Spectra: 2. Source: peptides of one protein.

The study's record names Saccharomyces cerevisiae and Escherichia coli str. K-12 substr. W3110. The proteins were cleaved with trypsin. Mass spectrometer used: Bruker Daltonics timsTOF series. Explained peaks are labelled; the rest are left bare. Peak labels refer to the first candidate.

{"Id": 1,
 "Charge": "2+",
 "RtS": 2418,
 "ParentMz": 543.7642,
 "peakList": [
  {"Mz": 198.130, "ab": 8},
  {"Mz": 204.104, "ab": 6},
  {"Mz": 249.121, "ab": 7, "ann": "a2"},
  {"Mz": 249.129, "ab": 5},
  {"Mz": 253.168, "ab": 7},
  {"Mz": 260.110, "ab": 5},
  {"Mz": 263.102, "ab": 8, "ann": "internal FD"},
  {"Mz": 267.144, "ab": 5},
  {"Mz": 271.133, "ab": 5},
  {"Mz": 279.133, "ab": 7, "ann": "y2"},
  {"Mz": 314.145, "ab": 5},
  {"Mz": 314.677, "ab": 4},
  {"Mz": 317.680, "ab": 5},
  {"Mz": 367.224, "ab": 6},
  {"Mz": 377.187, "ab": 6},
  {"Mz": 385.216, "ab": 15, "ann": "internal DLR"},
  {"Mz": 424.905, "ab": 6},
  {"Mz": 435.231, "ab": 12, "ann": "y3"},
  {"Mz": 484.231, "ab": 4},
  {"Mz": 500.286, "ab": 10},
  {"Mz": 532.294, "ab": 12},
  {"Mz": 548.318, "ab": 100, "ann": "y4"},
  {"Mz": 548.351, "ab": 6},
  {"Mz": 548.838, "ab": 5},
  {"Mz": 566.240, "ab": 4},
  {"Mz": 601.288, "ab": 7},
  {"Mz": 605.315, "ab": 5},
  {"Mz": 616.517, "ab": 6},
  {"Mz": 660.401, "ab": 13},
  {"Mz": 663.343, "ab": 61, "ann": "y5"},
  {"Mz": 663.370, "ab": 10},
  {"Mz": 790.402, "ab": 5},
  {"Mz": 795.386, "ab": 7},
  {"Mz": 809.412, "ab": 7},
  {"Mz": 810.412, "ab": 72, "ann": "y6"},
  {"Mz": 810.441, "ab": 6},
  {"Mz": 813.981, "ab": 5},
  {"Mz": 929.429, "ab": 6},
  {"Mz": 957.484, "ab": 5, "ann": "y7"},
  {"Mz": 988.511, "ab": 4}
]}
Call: EFFDLRPY
Certainty: 0.99

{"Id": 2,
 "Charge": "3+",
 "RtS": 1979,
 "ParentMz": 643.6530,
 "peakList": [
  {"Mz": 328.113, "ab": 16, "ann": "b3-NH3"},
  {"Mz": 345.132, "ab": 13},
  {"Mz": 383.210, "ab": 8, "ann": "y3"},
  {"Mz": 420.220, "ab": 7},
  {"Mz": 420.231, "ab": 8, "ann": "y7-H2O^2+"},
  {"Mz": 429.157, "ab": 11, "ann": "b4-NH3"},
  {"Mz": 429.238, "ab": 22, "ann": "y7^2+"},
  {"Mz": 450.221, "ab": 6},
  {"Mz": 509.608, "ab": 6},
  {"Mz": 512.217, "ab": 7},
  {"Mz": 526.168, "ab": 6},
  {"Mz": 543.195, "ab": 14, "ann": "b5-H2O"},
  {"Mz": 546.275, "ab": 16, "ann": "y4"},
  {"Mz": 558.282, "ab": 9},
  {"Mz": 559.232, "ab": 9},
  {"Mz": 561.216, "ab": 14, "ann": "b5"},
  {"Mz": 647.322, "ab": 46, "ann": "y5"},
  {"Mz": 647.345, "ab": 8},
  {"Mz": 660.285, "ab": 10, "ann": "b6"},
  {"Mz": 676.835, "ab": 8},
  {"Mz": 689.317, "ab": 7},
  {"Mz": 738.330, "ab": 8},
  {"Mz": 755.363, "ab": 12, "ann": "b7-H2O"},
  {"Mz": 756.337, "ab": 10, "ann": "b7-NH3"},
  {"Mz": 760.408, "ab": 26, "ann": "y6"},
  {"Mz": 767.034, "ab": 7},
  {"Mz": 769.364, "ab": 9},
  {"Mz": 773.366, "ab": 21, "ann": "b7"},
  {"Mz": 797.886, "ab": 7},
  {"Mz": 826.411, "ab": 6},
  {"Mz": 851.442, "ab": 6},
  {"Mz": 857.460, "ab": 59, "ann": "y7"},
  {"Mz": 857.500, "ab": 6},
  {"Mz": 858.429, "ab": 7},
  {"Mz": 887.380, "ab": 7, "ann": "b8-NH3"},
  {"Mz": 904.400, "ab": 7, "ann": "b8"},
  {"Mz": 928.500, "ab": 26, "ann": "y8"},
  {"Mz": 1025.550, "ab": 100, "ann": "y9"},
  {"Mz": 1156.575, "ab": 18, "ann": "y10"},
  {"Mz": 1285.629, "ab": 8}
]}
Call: TNETDVLMPAPITYAHR
Certainty: 0.99

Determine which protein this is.
S-adenosylmethionine synthase (metK, P0A819, Escherichia coli).

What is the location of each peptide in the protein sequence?
TNETDVLMPAPITYAHR (128-144), EFFDLRPY (332-339).

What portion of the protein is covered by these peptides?
They account for 25 of the protein's 384 residues (7%).